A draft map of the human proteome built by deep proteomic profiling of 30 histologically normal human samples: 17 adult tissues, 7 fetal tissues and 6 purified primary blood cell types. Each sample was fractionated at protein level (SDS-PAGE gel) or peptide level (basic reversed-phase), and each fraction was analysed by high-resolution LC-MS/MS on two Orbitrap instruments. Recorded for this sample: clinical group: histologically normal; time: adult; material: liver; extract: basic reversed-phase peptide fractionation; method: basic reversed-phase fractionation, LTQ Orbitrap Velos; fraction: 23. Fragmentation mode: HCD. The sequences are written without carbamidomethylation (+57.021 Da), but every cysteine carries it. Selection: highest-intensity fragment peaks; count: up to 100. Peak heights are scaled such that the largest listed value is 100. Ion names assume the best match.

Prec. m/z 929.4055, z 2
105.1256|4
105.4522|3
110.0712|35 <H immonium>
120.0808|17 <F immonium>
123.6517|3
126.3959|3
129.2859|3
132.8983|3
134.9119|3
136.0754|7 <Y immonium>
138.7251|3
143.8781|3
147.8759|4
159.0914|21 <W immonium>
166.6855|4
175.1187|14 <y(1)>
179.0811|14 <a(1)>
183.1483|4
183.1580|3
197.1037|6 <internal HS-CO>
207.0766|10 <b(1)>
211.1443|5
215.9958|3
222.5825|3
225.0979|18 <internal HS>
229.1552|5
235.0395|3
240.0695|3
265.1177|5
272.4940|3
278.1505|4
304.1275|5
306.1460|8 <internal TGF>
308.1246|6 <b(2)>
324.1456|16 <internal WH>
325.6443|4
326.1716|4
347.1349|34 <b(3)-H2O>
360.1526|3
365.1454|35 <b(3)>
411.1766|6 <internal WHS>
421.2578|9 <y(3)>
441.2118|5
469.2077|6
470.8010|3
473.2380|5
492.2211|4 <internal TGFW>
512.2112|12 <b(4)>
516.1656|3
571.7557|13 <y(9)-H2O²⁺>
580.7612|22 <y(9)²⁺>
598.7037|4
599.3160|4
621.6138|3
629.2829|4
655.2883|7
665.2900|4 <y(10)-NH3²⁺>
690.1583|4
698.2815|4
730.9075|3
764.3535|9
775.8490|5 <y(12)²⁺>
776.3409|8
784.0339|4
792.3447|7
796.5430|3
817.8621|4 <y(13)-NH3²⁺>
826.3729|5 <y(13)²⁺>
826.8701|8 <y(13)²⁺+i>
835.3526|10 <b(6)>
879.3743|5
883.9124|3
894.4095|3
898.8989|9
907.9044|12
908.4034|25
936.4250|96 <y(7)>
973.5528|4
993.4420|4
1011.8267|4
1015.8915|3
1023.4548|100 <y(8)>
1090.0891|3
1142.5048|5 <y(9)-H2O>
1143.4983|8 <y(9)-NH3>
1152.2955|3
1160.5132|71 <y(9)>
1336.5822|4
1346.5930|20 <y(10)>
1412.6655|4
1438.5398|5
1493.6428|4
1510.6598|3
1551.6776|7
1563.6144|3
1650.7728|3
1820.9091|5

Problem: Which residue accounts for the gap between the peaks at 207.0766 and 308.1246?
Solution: They sit 101.0480 apart, and that matches threonine (T) (residue mass 101.0477).

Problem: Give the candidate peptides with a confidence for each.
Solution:
#1 (carb)-YTGFWHSPECEFVR (high, 99%)

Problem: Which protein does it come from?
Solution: Argininosuccinate synthase (ASS1, P00966), residues 322 to 335.